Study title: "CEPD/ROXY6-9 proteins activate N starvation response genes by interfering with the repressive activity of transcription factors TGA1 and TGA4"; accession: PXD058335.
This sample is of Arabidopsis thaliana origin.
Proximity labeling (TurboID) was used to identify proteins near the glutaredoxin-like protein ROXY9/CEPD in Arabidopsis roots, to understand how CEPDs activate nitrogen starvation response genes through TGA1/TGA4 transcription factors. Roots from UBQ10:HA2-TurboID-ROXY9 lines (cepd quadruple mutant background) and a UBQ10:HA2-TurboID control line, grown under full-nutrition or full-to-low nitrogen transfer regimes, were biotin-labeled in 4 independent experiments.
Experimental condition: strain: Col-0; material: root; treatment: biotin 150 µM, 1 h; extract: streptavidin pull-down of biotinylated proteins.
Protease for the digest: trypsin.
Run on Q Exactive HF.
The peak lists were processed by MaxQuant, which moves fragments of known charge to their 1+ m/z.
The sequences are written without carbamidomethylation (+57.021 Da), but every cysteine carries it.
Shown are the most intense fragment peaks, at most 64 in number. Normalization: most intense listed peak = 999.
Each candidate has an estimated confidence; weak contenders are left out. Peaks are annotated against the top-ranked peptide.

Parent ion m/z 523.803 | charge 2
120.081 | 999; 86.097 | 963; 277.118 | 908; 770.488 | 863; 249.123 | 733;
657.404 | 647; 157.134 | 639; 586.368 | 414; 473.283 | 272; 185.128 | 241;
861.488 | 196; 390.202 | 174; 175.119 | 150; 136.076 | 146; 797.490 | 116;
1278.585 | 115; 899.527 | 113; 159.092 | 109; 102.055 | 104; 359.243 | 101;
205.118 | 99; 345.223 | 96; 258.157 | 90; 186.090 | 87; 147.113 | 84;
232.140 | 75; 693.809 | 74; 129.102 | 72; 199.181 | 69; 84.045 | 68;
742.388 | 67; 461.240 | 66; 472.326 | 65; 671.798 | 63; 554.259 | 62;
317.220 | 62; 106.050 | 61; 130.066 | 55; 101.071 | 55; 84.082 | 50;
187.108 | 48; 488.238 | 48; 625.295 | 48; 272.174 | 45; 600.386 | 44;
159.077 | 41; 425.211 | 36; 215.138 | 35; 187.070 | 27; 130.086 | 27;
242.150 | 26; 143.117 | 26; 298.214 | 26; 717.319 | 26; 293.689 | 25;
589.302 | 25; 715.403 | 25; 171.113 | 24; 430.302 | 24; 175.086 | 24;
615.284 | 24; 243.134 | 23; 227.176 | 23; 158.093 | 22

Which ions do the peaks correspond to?
imm(F) 120.08 | imm(L/I) 86.10 | b2 277.12 | y7 770.49 | a2 249.12 | y6 657.40 | int(LA-CO) 157.13 | y5 586.37 | y4 473.28 | int(LA) 185.13 | b3 390.20 | y1 175.12 | y8 899.53 | imm(E) 102.06 | y3 345.22 | y2 232.14 | imm(E-H2O) 84.05 | b4 461.24 | imm(Q) 101.07 | int(EL-CO) 215.14 | int(IQ) 242.15 | int(LG-CO) 143.12 | int(LAI) 298.21 | y5^2+ 293.69 | int(LG) 171.11 | int(EL) 243.13 | y1-NH3 158.09

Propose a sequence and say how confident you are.
  FELAIQLGR, probability 99%

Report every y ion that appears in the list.
y1, y2, y3, y4, y5, y6, y7 and y8.

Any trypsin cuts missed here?
The peptide contains none.